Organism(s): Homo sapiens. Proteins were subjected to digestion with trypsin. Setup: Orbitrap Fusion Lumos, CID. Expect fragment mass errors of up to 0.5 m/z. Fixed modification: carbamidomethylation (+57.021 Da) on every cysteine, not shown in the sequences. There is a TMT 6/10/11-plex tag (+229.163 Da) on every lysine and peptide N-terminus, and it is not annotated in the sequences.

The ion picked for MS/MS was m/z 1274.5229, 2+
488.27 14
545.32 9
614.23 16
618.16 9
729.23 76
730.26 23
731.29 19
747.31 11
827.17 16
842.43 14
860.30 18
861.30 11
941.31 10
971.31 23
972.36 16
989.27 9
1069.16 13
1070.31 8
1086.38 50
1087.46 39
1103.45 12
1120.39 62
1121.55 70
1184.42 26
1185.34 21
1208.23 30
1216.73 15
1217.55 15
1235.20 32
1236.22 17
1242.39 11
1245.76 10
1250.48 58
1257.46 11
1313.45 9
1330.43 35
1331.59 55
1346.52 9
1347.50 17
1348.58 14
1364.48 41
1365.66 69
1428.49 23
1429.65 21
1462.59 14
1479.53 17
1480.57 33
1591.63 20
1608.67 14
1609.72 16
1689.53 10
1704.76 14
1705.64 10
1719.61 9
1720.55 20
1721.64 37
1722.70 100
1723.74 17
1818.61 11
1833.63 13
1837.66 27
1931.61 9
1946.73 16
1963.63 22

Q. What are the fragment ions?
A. 618.16 y5, 860.30 y7, 989.27 y8, 1120.39 y9, 1235.20 y10, 1364.48 y11, 1479.53 y12, 1608.67 y13, 1721.64 y14, 488.27 b2, 545.32 b3, 827.17 b5, 1069.16 b7, 1184.42 b8, 1313.45 b9, 1428.49 b10, 1103.45 y9-17, 1346.52 y11-18, 1347.50 y11-17, 1462.59 y12-17, 1591.63 y13-17, 1818.61 y15-18, 614.23 b4-98, 729.23 b5-98, 971.31 b7-98, 1086.38 b8-98, 1330.43 b10-98, 1719.61 b13-98, 842.43 b6-98 or y7-18, 730.26 b5-98+i, 861.30 y7+i, 972.36 b7-98+i, 1070.31 b7+i, 1087.46 b8-98+i, 1185.34 b8+i, 1236.22 y10+i, 1348.58 y11-17+i, 1429.65 b10+i, 1609.72 y13+i

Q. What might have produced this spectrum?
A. EEGS[+79.9663]DIEDEDMEELLNDTR
Chance of being right: 0.99

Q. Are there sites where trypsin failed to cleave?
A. No.

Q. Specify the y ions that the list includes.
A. y5, y7, y8, y9, y10, y11, y12, y13 and y14.

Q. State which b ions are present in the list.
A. b2, b3, b5, b7, b8, b9 and b10.

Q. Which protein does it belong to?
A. ATP-dependent RNA helicase DDX55 (DDX55, Q8NHQ9), residues 541 to 559.